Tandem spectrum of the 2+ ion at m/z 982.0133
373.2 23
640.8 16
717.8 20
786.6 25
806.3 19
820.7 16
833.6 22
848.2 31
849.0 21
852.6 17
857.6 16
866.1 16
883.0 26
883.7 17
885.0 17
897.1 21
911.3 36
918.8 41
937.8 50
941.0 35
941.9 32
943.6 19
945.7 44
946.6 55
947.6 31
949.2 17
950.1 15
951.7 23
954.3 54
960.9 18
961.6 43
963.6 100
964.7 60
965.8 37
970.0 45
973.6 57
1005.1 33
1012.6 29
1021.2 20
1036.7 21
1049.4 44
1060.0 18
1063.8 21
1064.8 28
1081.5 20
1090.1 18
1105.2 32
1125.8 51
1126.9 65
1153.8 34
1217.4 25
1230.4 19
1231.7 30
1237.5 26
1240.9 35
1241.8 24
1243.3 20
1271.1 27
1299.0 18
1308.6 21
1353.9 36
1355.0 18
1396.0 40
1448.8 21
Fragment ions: 1125.8 = y10, 1353.9 = y12, 1240.9 = y11, 786.6 = y6, 1241.8 = y11 13C, 1063.8 = b11-17, 1355.0 = y12 13C, 883.7 = y7, 820.7 = b8-18
Interpretation: QPVTALIDGNAPEFLSYK (fairly confident, 90%)
Modified residues: none; Molecular formula: C90H139N21O28; Precursor error: +1.1 ppm; Matched intensity: 13%; Cleavages seen: 5 of 17; Protein: Peptidase C1A papain C-terminal domain-containing protein (SELMODRAFT_72647, D8QP60); Taxon: Selaginella moellendorffii; Measured neutral mass: 1962.012 Da

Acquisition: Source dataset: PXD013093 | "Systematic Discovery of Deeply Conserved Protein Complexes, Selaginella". Sampled organism(s): Selaginella moellendorffii. The sample: run type: fraction series; material: green tissue; extract: native protein extract, size exclusion chromatography; fraction: SEC fraction 40. Proteins were proteolysed with trypsin. MS/MS acquired on Orbitrap Fusion Lumos. Low-resolution MS/MS; allow 0.5 m/z on fragment masses.